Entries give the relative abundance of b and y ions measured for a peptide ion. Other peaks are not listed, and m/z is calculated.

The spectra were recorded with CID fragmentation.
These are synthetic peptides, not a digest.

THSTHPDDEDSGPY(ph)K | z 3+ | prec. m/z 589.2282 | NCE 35
239.114=29 [b2]
244.101=1 [y3++]
282.630=2 [b5++]
326.146=8 [b3]
331.156=2 [b6++]
373.641=1 [y6++]
388.670=11 [b7++]
427.194=4 [b4]
438.163=2 [y7++]
446.183=12 [b8++]
487.195=12 [y3]
495.676=6 [y8++]
510.704=26 [b9++]
544.217=17 [y4]
553.190=12 [y9++]
564.253=33 [b5]
568.218=74 [b10++]
601.716=64 [y10++]
611.734=7 [b11++]
631.249=53 [y5]
640.245=6 [b12++]
661.305=4 [b6]
670.246=5 [y11++]
720.769=8 [y12++]
746.276=13 [y6]
764.285=100 [y13++]
776.332=2 [b7]
810.286=12 [b14++]
832.815=2 [y14++]
875.318=8 [y7]
990.345=10 [y8]
1105.372=6 [y9]
1202.425=9 [y10]

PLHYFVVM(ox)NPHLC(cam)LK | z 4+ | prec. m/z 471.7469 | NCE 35
256.137=3 [b4++]
329.671=16 [b5++]
335.689=1 [y5++]
348.203=16 [b3]
376.528=6 [y9+++]
379.205=9 [b6++]
384.215=8 [y6++]
409.551=9 [y10+++]
420.228=4 [y3]
428.739=2 [b7++]
451.225=5 [b11+++]
458.574=4 [y11+++]
502.257=1 [b8++]
511.266=14 [b4]
512.928=11 [y12+++]
514.754=27 [y8++]
533.312=8 [y4]
542.264=3 [b13+++]
559.279=5 [b9++]
564.289=78 [y9++]
596.309=15 [y14+++]
613.823=100 [y10++]
658.335=15 [b5]
670.370=1 [y5]
687.357=20 [y11++]
757.403=7 [b6]
767.423=7 [y6]
768.889=3 [y12++]
812.892=5 [b13++]
881.466=4 [y7]

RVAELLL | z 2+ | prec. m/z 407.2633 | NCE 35
132.102=20 [y1]
245.186=8 [y2]
341.716=47 [b6++]
358.270=2 [y3]
456.257=3 [b4]
569.341=23 [b5]
682.425=100 [b6]

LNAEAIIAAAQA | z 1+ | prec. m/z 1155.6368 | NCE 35
499.251=2 [b5]
544.309=2 [y6]
612.335=6 [b6]
725.419=8 [b7]
796.456=15 [b8]
867.493=46 [b9]
938.531=100 [b10]
1066.589=70 [b11]

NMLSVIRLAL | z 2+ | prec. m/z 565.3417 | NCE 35
203.139=3 [y2]
246.091=12 [b2]
316.223=5 [y3]
342.742=1 [y6++]
359.175=23 [b3]
386.258=1 [y7++]
407.734=5 [b7++]
442.800=6 [y8++]
446.207=7 [b4]
464.276=24 [b8++]
472.324=16 [y4]
499.794=100 [b9++]
508.320=11 [y9++]
545.275=7 [b5]
585.408=26 [y5]
658.359=6 [b6]
684.477=11 [y6]
771.509=40 [y7]
814.460=15 [b7]
884.593=26 [y8]
927.544=15 [b8]
998.582=8 [b9]
1015.633=2 [y9]